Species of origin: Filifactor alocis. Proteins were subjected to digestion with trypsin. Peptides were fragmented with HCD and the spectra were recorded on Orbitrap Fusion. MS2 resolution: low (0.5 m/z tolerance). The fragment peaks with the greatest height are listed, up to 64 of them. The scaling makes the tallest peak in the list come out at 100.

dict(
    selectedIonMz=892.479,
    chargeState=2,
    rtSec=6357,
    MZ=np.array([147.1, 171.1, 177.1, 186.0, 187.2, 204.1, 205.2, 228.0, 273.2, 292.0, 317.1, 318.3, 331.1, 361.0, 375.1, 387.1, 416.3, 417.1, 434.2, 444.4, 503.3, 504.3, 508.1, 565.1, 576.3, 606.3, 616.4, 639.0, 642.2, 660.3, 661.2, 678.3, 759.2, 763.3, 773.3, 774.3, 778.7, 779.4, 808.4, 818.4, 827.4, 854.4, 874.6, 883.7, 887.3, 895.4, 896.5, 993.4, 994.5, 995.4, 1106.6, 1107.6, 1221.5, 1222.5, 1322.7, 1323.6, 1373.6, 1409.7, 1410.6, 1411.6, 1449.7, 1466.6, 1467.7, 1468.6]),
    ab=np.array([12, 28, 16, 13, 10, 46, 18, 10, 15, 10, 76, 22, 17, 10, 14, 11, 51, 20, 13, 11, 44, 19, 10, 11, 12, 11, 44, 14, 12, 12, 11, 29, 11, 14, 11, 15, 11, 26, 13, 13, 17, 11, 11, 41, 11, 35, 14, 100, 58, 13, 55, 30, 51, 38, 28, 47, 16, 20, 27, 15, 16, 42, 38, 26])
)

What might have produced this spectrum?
{"IGFGSTDLVDYISVLGK": "99%"}

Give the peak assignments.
{"993.4": "y9", "317.1": "y3", "994.5": "y9 isotope", "1106.6": "y10", "416.3": "y4", "1221.5": "y11", "204.1": "y2", "503.3": "y5", "616.4": "y6", "1466.6": "y14", "883.7": "p-H2O++", "1222.5": "y11 isotope", "1107.6": "y10 isotope", "678.3": "b7", "171.1": "b2", "1322.7": "y12", "779.4": "y7", "417.1": "y4 isotope", "1409.7": "y13", "504.3": "y5 isotope", "1449.7": "b14-H2O or y14-NH3", "375.1": "b4", "763.3": "a8", "434.2": "a5", "186.0": "y2-H2O", "147.1": "y1", "660.3": "b7-H2O", "773.3": "b8-H2O"}